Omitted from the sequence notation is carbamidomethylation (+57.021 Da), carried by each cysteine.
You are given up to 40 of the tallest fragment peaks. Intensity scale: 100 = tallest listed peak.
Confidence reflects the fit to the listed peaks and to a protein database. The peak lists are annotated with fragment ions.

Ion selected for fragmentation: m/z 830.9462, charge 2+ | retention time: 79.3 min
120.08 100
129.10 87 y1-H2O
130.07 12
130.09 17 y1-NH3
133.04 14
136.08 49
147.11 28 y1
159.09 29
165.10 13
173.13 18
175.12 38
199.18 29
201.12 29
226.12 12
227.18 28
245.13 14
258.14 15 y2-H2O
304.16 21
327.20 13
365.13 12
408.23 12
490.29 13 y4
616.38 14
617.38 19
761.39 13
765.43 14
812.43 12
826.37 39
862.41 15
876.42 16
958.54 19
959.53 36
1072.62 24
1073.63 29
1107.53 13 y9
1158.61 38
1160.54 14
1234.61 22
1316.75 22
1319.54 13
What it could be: {"KIQALEEMVETLEK": "60%"}

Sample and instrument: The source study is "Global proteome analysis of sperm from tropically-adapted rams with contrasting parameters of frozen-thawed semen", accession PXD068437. The origin of the sample is Ovis aries. Label-free shotgun proteomics of sperm from tropically adapted hair rams classified as high or low semen freezability based on the loss of post-thaw motility. Each ram contributed two pooled sperm samples, from odd- and even-numbered collection days, each run in technical duplicate. The aim was to find proteins linked to sperm cryotolerance. The sample: strain: hair sheep. Proteolysis: trypsin. MS used: Q Exactive Plus.